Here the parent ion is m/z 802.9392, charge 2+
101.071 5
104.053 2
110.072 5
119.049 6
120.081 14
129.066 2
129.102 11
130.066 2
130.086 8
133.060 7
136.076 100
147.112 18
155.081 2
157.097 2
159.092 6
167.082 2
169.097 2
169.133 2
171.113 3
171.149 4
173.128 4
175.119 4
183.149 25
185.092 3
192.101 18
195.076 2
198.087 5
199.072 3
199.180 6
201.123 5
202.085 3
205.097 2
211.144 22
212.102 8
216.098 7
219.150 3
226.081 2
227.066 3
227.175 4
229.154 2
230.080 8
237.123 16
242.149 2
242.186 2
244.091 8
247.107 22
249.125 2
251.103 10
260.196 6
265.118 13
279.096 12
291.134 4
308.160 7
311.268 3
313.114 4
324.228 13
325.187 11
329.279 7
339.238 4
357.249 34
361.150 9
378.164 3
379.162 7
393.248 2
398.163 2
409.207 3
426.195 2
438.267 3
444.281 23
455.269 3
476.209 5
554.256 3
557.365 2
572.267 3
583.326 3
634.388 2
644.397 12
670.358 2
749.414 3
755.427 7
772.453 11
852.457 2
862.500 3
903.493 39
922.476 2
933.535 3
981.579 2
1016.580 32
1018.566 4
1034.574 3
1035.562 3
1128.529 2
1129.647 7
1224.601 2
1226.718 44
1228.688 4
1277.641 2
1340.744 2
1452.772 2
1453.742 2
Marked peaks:
147.11 y1
260.20 y2
357.25 y3
444.28 y4
557.37 y5
644.40 y6
772.45 y7
903.49 y8
1016.58 y9
1226.72 y11
265.12 b2
379.16 b3
476.21 b4
129.10 y1-18
130.09 y1-17
242.19 y2-18
339.24 y3-18
755.43 y7-17
247.11 b2-18
361.15 b3-18
572.27 b5-17
237.12 a2
157.10 int(SP-28)
167.08 int(SP-18)
173.13 int(SL-28)
183.15 int(PL-28)
185.09 int(SP)
198.09 int(TN-18)
199.18 int(LL-28)
201.12 int(SL)
211.14 int(PL)
212.10 int(NP)
216.10 int(TN)
227.18 int(LL)
324.23 int(PLL)
325.19 int(NPL)
438.27 int(NPLL)
455.27 int(PLLM)
583.33 int(PLLMQ)
670.36 int(PLLMQS)
101.07 imm(Q)
104.05 imm(M)
136.08 imm(Y)
Candidate: YTNPLLMQSLSPLK
Posterior probability: 99%
Close rivals: none found
Elemental formula: C73H121N17O21S; Calculated monoisotopic mass: 1603.8644 Da; Precursor mass error: -0.3 ppm; Matched intensity: 71%; Cleavages seen: 12 of 13; Protein match: Snd3 protein (DASC09_029910, A0AAV5QLU8); Residues: 147-160; Order not shown by the fragments: Y1-T2

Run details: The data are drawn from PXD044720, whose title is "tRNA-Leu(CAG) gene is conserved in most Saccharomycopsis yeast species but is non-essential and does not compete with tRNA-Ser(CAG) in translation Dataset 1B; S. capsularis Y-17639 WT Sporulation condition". Species sampled: Saccharomycopsis capsularis. Recorded for this sample: strain: Y-17639; genotype: wild type; material: cells; medium: YM agar; time: 24 days; condition: sporulation. Peptides were generated by digestion with trypsin. Run on Q Exactive. Fragment m/z values are singly charged equivalents where a charge could be assigned, and as recorded otherwise.